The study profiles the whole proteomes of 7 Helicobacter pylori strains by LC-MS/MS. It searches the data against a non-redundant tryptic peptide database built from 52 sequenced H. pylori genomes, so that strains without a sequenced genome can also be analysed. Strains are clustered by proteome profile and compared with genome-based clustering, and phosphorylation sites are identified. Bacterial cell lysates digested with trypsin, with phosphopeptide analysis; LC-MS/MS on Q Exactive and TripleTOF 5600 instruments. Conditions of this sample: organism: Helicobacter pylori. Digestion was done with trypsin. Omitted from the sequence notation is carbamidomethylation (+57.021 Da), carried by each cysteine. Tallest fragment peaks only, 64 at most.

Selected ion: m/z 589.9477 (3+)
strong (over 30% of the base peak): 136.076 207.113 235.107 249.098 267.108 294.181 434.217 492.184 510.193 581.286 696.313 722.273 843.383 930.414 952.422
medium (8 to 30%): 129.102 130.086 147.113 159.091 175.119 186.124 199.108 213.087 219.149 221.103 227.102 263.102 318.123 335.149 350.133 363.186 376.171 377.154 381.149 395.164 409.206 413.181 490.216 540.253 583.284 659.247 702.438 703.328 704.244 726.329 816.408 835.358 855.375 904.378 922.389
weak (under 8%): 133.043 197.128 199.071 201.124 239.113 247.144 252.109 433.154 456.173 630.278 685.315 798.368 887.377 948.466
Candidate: THHNVGGLPEWMDFK - confident, 99%
Monoisotopic mass: 1766.8199 Da
Error: +0.8 ppm
Cleavages seen: 11 of 14
Source protein: GMP synthase [glutamine-hydrolyzing] (guaA, O25165)
Residues: 340-354
Labelled peaks: {"y(1)-H2O": 129.102, "y(1)-NH3": 130.086, "y(1)": 147.113, "immonium W": 159.091, "b(2)-H2O": 221.103, "b(2)": 239.113, "y(2)": 294.181, "b(3)": 376.171, "y(3)": 409.206, "b(4)": 490.216, "y(4)": 540.253, "b(7)-H2O": 685.315, "b(7)": 703.328, "y(5)": 726.329, "b(8)": 816.408, "y(6)": 855.375, "y(7)": 952.422}
Probably co-isolated: EHQDPDLSFDFVCR, 3+, precursor 588.93. Ions: y(1) 175.119, b(2) 267.108, y(2) 335.149, b(3) 395.164, y(3) 434.217, b(4) 510.193, y(4) 581.286, y(5) 696.313, b(6) 722.273, b(7) 835.358, y(6) 843.383, b(8) 922.389, y(7) 930.414